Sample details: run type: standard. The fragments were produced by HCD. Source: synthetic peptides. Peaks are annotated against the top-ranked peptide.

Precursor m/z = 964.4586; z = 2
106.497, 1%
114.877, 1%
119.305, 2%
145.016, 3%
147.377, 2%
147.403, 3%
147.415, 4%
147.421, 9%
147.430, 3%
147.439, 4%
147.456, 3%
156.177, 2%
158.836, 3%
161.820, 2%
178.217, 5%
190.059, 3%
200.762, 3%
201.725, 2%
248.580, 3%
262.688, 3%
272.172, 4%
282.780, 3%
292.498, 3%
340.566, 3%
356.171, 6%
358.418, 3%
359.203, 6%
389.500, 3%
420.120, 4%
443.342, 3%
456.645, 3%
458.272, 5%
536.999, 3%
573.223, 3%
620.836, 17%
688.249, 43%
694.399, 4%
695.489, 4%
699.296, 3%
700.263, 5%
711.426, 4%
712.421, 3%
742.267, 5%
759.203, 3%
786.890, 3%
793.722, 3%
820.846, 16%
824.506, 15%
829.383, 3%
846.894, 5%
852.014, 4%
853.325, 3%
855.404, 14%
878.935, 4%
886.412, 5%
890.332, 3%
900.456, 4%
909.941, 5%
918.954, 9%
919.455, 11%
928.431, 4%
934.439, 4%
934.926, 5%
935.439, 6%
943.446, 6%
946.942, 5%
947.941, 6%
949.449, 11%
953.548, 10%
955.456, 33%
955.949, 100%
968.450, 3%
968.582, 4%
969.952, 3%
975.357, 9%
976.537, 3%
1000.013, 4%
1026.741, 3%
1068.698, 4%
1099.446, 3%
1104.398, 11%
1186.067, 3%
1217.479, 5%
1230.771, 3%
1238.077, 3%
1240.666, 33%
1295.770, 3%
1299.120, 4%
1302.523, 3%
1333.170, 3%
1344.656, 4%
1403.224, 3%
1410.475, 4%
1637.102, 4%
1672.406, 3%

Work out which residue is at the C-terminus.
Arginine [R].

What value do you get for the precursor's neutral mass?
From (m/z − 1.00728) × 2 we get 1926.903 Da.

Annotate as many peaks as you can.
* 272.172 = y2 +PR
* 359.203 = y3 +S
* 458.272 = y4 +V
* 711.426 = y6 +PR
* 824.506 = y7 +L
* 953.548 = y8 +E
* 1240.666 = y11 +SAE
* 620.836 = y11^2
* 855.404 = y15^2
* 356.171 = b3 +AFH
* 573.223 = b5 +GC[+57.0215]
* 688.249 = b6 +D
* 975.357 = b9 +SAE
* 1104.398 = b10 +E
* 1217.479 = b11 +L
* 694.399 = y6-17
* 846.894 = y15-17^2
* 955.456 = precursor-18^2
* 955.949 = precursor-17^2
* 420.120 = int. GC[+57.0215]DS

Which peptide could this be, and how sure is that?
AFHGC[+57.0215]DSAEELPRVSPR (99%)

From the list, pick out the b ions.
b3, b5, b6, b9, b10 and b11.

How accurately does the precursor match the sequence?
That is an error of +1.0 ppm, since the calculated m/z is 964.4576.